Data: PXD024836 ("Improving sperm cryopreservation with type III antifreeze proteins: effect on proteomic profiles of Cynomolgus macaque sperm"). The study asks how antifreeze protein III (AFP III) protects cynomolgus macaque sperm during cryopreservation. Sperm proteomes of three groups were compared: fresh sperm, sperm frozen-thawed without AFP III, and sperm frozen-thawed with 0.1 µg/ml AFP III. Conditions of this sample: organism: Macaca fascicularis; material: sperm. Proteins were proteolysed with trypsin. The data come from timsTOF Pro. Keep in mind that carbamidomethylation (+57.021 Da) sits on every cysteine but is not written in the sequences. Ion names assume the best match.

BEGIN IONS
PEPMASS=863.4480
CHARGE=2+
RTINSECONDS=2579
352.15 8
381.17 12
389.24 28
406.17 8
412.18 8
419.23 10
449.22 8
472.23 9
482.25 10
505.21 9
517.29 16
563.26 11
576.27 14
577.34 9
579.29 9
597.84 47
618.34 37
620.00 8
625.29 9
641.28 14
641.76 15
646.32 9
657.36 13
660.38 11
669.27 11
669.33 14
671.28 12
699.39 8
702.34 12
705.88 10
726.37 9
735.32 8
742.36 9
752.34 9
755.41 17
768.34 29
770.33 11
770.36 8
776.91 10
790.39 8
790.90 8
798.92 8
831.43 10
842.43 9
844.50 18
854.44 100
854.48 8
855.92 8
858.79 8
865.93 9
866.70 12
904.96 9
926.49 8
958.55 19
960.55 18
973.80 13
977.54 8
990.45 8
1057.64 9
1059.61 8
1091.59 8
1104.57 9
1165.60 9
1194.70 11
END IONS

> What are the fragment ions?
{"389.24": "y3", "472.23": "TQLE internal", "517.29": "y4", "597.84": "y10 2+", "618.34": "y5", "641.28": "a6", "669.27": "b6", "669.33": "b12 2+", "705.88": "y12 2+", "755.41": "y13 2+", "768.34": "b7", "790.39": "b14 2+", "790.90": "b14 2+ isotope", "798.92": "y14 2+", "844.50": "y7", "854.44": "precursor-H2O 2+", "958.55": "y8", "1057.64": "y9", "1194.70": "y10"}

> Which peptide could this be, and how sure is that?
1) ESVTDHVNLITQLEK [0.99]

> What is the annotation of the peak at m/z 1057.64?
m/z 1057.64 represents y9, namely the last 9 residues (VNLITQLEK), charge 1+.

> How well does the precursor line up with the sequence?
Calculated m/z: 863.4545; error: -7.5 ppm.